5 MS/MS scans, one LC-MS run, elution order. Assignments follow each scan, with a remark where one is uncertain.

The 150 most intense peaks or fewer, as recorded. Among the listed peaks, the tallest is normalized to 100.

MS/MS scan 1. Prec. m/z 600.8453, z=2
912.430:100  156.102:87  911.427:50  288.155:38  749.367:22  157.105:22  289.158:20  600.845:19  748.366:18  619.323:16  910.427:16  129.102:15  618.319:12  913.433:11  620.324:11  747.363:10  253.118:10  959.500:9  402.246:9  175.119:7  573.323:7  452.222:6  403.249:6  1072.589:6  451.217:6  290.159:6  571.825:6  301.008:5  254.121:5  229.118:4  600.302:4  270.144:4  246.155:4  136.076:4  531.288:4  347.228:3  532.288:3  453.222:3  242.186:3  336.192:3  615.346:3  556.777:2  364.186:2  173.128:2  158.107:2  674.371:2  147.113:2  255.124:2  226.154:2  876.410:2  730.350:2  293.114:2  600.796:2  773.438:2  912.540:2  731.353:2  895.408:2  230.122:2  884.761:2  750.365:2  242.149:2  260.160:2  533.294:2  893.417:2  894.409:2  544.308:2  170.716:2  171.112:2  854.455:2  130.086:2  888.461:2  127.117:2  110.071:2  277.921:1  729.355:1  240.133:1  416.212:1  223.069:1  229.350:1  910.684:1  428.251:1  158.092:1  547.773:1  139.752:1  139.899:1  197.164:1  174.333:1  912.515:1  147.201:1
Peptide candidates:
#1 KLADVTPEK(lac)K: tentative, 40%
Annotated peaks:
y1-H2O: 129.102
y1-NH3: 130.086
y1: 147.113
b2: 242.186
y2: 347.228
b4: 428.251
y4: 573.323
prec 2+: 600.845
y5: 674.371
y6: 773.438
b8: 854.455
y7: 888.461
y8: 959.500
y9: 1072.589

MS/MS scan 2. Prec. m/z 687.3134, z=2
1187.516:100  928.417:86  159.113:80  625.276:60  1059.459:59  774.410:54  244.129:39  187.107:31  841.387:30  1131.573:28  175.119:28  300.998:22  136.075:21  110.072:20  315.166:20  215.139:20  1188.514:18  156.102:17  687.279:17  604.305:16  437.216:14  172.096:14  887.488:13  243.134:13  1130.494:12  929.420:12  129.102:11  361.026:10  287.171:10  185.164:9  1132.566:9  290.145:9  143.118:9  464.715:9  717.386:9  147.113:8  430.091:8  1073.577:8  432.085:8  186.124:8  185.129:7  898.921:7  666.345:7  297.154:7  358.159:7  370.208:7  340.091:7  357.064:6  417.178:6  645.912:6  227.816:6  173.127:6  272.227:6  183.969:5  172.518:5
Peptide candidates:
#1 SVGAMSK(lac)GM(ox)FDR: good, 90%
Annotated peaks:
a2: 159.113
y1: 175.119
b2: 187.107
b3: 244.129
a4: 287.171
y2: 290.145
b4-H2O: 297.154
b4: 315.166
y3: 437.216
y7 2+: 464.715
y6: 841.387
y7: 928.417
y7 13C: 929.420
y8: 1059.459
y9: 1130.494
y10: 1187.516
y10 13C: 1188.514

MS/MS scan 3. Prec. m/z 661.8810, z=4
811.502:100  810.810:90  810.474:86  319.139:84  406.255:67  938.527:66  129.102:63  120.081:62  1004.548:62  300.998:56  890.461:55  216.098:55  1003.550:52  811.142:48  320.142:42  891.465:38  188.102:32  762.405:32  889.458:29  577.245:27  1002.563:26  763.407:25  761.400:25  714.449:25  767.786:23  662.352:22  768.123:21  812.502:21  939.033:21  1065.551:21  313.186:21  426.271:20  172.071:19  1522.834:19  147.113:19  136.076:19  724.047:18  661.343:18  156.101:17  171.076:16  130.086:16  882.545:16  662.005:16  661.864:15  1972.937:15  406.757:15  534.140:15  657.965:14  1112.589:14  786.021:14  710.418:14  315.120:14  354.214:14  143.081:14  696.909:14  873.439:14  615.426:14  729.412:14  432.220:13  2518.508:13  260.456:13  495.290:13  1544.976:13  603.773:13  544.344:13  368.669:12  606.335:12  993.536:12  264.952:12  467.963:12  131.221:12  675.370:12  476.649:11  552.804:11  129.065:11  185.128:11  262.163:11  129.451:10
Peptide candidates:
#1 NTGAALLKPQKPLK(lac)DDAPAVNLAVK: speculative, 30%
#2 NTGAALLKPQK(lac)PLKDDAPAVNLAVK: speculative, 5%
Annotated peaks (best match):
y1-H2O: 129.102
y1-NH3: 130.086
y1: 147.113
a2: 188.102
b2: 216.098
internal GAAL: 313.186
internal KPQ: 354.214
y8 2+: 406.255
y8 2+ 13C: 406.757
internal PAVNL: 495.290
y5: 544.344
y7: 714.449
y21 3+: 767.786
y21 3+ 13C: 768.123
y23 3+: 810.474
y23 3+ 13C: 810.810
y23 3+ 13C2: 811.142
y8: 811.502
y8 13C: 812.502
y9: 882.545
y17 2+: 938.527
y17 2+ 13C: 939.033
y11: 1112.589
y14: 1522.834

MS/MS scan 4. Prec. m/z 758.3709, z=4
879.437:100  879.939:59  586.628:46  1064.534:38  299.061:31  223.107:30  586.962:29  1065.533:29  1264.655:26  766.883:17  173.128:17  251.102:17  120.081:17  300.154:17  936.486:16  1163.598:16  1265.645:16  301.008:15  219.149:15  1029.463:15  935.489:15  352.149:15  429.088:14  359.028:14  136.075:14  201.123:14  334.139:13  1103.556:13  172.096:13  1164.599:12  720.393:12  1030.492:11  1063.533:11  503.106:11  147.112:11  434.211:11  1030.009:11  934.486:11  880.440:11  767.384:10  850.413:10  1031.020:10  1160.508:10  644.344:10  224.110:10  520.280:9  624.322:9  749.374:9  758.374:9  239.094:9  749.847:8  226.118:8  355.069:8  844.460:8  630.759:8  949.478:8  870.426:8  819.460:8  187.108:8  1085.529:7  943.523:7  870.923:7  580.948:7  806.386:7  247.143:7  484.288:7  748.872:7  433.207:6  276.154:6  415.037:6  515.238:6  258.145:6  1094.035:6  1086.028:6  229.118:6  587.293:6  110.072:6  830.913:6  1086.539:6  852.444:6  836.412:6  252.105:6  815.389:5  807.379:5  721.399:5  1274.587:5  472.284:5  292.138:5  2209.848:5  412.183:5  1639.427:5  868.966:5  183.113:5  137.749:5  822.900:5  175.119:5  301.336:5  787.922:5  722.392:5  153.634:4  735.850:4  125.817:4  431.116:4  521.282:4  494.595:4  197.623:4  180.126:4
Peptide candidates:
#1 FVSM(ox)YK(lac)QGMLPQGEIFHVHNDSHLK: tentative, 55%
Annotated peaks:
immonium H: 110.072
immonium F: 120.081
immonium Y: 136.075
y1: 147.112
a2: 219.149
b2: 247.143
internal GEI: 300.154
internal PQGE: 412.183
y4: 484.288
b8 2+: 515.238
y15 3+: 586.628
y15 3+ 13C: 586.962
y15 3+ 13C2: 587.293
y16 3+: 624.322
y13 2+: 766.883
y13 2+ 13C: 767.384
y14 2+: 830.913
y7: 850.413
y15-H2O 2+: 870.426
y15-H2O 2+ 13C: 870.923
y15 2+: 879.437
y15 2+ 13C: 879.939
y15 2+ 13C2: 880.440
y8: 949.478
b8: 1029.463
y18 2+: 1030.009
y19-NH3 2+: 1085.529
y19-NH3 2+ 13C: 1086.028
y19-NH3 2+ 13C2: 1086.539
y19 2+: 1094.035
b9: 1160.508

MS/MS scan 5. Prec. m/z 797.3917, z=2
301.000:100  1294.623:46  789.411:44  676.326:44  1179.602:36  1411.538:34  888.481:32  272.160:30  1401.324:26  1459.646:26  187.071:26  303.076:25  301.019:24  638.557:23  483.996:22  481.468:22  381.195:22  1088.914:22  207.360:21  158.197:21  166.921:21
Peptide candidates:
#1 DAIDSGFVLGK(cm)DGNK: speculative, 35%
Annotated peaks:
b2: 187.071
a3: 272.160
y6: 676.326
y7: 789.411
y8: 888.481
y11: 1179.602
y12: 1294.623

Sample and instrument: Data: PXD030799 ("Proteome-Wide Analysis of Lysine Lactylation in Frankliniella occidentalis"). Source organism: Frankliniella sp. BIOUG14947-G11. Whole thrips ground in liquid nitrogen, urea lysis, TCA precipitation, trypsin digestion, anti-L-lactyllysine antibody immunoaffinity enrichment; nanoLC reversed-phase C18, 60 min gradient, Orbitrap data-dependent MS/MS (HCD). Conditions of this sample: material: whole insect; extract: anti-lactyllysine immunoaffinity enrichment. The proteins had been digested by trypsin. MS/MS on Q Exactive HF, fragmentation by HCD.